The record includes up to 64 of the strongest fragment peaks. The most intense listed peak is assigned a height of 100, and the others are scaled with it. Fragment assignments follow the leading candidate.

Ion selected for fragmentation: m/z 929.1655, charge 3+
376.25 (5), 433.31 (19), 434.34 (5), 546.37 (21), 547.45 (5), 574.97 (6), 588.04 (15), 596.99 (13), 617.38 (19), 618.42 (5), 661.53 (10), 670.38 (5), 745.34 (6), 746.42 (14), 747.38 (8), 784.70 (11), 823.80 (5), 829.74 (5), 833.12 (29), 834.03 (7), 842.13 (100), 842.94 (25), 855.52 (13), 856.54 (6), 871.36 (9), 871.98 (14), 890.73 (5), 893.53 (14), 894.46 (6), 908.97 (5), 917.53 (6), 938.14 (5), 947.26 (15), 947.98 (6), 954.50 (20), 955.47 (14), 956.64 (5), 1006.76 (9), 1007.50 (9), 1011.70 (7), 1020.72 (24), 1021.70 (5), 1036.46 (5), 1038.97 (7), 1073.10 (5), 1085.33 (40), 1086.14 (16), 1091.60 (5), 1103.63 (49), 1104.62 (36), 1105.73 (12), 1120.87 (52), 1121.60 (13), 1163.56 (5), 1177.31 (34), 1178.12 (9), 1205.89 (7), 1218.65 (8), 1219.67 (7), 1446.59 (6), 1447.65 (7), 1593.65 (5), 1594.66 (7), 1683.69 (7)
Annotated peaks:
376.25 → y(1) +K[TMT6plex]
433.31 → y(2) +G
546.37 → y(3) +I
617.38 → y(4) +A
746.42 → y(5) +E
893.53 → y(6) +F
1006.76 → y(7) +L
1103.63 → y(8) +P
1218.65 → y(9) +D
1446.59 → y(10) +C[Nethylmaleimide]
855.52 → b(5)
954.50 → b(6) +V
1091.60 → b(7) +H
596.99 → b(8)²⁺ +T
670.38 → b(9)²⁺ +F
784.70 → b(10)²⁺ +C[Nethylmaleimide]
842.13 → b(11)²⁺ +D
947.26 → b(13)²⁺ +PL
1020.72 → b(14)²⁺ +F
1085.33 → b(15)²⁺ +E
1120.87 → b(16)²⁺ +A
1177.31 → b(17)²⁺ +I
661.53 → b(9)-H2O²⁺
833.12 → b(11)-H2O²⁺
938.14 → b(13)-H2O²⁺
434.34 → y(2) iso1
547.45 → y(3) iso1
618.42 → y(4) iso1
747.38 → y(5) iso1
856.54 → b(5) iso1
894.46 → y(6) iso1
955.47 → b(6) iso1
1104.62 → y(8) iso1
1219.67 → y(9) iso1
Suggested sequence: [TMT6plex]-VYSIYVHTFC[Nethylmaleimide]DPLFEAIGK[TMT6plex] (0.99)
Mods: a TMT 6/10/11-plex tag on the N-terminus, N-ethylmaleimide on C10 and a TMT 6/10/11-plex tag on K19
Elemental formula: C127[13C]8H199N25[15N]2O34S
Mass error: +5.2 ppm
Bond coverage: 14 of 18
Species: Mus musculus
Residues the ladder does not order: V1-Y5

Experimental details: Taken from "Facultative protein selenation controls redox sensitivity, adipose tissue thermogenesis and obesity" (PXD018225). Biological source: Mus musculus. Digest: trypsin. Spectra from LTQ Orbitrap Velos, fragmentation method CID. Fragment masses are of low resolution, good to about 0.5 m/z.